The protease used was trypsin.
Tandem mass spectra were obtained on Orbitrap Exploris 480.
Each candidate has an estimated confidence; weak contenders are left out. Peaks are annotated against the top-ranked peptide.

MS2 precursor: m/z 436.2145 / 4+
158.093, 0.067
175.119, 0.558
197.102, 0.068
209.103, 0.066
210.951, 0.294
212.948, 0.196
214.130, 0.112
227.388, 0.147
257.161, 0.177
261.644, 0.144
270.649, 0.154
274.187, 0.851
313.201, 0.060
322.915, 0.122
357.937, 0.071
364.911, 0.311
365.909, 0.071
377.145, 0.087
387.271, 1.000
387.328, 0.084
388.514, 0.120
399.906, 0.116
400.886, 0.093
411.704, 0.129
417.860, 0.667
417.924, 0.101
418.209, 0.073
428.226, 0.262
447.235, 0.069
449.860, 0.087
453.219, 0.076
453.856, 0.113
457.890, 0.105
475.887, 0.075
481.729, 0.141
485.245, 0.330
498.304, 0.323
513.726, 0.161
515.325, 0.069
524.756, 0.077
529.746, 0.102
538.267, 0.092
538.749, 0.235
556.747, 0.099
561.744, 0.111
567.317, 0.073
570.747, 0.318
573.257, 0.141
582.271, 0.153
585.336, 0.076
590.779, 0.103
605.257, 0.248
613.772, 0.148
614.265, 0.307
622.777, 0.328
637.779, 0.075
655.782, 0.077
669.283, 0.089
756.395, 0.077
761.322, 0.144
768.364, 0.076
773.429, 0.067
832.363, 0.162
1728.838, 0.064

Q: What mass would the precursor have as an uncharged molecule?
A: The neutral mass is 1740.829 Da, from (m/z − 1.00728) × 4.

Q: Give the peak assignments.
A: 158.093 is y1-NH3, 175.119 is y1, 197.102 is b2-NH3, 209.103 is internal AH, 214.130 is b2, 257.161 is y2-NH3, 274.187 is y2, 313.201 is b3, 387.271 is y3, 428.226 is b4, 447.235 is y8-NH3(2+), 485.245 is b5, 498.304 is y4-NH3, 513.726 is b10(2+), 515.325 is y4, 561.744 is b11-H2O(2+), 570.747 is b11(2+), 585.336 is y5-NH3, 605.257 is b12-H2O(2+), 614.265 is b12(2+), 669.283 is b13-H2O(2+), 756.395 is y7-NH3, 761.322 is b7, 768.364 is b8-CH4SO, 773.429 is y7, 832.363 is b8

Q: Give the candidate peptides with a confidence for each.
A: GRVDGM(+15.99)EAHGNSQIVR
Reliability: near certain, 99%